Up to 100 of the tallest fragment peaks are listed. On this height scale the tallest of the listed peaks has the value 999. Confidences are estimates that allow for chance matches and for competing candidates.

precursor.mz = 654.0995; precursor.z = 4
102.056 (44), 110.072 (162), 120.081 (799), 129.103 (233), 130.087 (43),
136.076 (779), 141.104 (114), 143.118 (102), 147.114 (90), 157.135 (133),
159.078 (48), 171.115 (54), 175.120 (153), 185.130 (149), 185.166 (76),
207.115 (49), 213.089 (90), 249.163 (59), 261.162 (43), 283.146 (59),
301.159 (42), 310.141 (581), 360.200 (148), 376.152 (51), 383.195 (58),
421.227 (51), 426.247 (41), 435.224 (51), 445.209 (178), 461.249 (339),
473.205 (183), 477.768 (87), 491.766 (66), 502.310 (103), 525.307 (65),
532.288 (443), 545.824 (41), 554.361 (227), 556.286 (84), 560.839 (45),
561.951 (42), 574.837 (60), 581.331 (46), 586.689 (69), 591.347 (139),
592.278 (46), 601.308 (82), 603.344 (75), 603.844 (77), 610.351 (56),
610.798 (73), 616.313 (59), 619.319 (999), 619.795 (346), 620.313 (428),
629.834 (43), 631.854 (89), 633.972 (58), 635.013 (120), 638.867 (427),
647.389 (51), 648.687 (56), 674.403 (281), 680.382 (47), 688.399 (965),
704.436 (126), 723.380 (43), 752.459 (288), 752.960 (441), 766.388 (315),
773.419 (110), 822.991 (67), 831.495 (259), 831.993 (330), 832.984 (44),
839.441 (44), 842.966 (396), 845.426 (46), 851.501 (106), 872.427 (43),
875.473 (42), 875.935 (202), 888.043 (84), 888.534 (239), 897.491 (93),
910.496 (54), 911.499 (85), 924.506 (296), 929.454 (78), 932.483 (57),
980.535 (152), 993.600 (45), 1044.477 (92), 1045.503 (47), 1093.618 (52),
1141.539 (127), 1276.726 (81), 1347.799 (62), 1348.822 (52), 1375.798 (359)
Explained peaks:
m/z 175.120: y1 +R
m/z 360.200: y3 +GQ
m/z 461.249: y4 +T
m/z 532.288: y5 +A
m/z 619.319: y6 +S
m/z 766.388: y7 +F
m/z 929.454: y8 +Y
m/z 1044.477: y9 +D
m/z 1141.539: y10 +P
m/z 619.795: y11++ +P
m/z 875.935: y16++
m/z 171.115: b2 +LG
m/z 383.195: b4 +PD
m/z 525.307: b9++
m/z 574.837: b10++ +V
m/z 610.351: b11++ +A
m/z 1276.726: b12 +G
m/z 638.867: b12++
m/z 426.247: b12+++
m/z 1375.798: b13 +V
m/z 688.399: b13++
m/z 842.966: b16++ +PPD
m/z 924.506: b17++ +Y
m/z 601.308: y6-H2O
m/z 301.159: y6-H2O++
m/z 610.798: y11-H2O++
m/z 143.118: a2
m/z 1347.799: a13
m/z 159.078: internal SA
m/z 213.089: internal PD
m/z 310.141: internal PPD
m/z 376.152: internal PDY
m/z 473.205: internal PPDY
m/z 120.081: imm(F)
m/z 136.076: imm(Y)
Possible sequences:
  LGPDKRPVWVAGVPPDYFSATGQR - firm
Chemical formula: C120H181N33O33
Monoisotopic mass: 2612.3500 Da
Error: +7.2 ppm
Matched intensity: 57%
Protein match: 4-alpha-glucanotransferase (malQ, A0A4P6HLQ4)
Position in protein: 238-261
Residues whose order the peaks leave open: L1-G2, P3-D4, K5-V8, G22-Q23

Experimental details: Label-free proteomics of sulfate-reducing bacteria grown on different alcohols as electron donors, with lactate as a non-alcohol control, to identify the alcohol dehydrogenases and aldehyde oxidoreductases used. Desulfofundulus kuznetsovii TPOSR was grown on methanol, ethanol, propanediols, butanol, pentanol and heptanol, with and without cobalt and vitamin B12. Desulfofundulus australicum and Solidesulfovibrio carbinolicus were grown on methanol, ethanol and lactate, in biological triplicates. The sample: material: cells; genotype: wild type; treatment: electron donor: methanol; dose: 20 mM; medium: sulfate basal medium with cobalt and vitamin B12; time: mid-exponential phase. The digesting enzyme was trypsin. Data were collected with HCD fragmentation on Orbitrap Exploris 480.